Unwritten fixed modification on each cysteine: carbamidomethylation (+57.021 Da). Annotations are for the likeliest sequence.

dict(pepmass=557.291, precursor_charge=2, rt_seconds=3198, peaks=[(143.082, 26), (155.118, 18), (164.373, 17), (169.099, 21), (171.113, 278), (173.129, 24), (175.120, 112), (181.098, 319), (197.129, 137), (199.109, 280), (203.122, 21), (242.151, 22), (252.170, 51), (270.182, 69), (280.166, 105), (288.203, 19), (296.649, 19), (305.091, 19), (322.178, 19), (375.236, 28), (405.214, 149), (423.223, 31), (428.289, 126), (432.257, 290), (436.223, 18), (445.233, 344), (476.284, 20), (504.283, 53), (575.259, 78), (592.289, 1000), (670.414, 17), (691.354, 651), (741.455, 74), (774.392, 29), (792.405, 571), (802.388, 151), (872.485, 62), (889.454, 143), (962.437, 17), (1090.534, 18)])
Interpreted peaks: [(175.120, "y1"), (288.203, "y2"), (375.236, "y3"), (432.257, "y4"), (592.289, "y5"), (296.649, "y5(2+)"), (691.354, "y6"), (792.405, "y7"), (889.454, "y8"), (445.233, "y8(2+)"), (322.178, "b3"), (423.223, "b4"), (575.259, "y5-17"), (774.392, "y7-18"), (436.223, "y8-18(2+)"), (405.214, "b4-18"), (504.283, "b5-18"), (197.129, "a2"), (171.113, "internal PT-28"), (181.098, "internal PT-18"), (199.109, "internal PT"), (305.091, "internal CGS")]
Hits:
#1 (pyro)-QIPTVCGSLR	confident
PTMs: cyclisation to pyroglutamate on the N-terminus
Chemical formula: C47H80N14O15S
Monoisotopic mass: 1112.5648 Da
Bond coverage: 8 of 9
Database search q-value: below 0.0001
Protein: Glutamine synthetase (glnA, Q57DC5)
Measured neutral mass: 1112.567 Da
Residues the ladder does not order: Q1-I2
Probable second peptide in the scan: AAVMAELPALK (2+), giving b2 143.082, b3 242.151, y4 428.289, y6 670.414, y7 741.455

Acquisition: The material is from Brucella abortus. Recorded for this sample: strain: 104-M; material: cells. The peptides result from digestion with trypsin. MS/MS acquired on Q Exactive.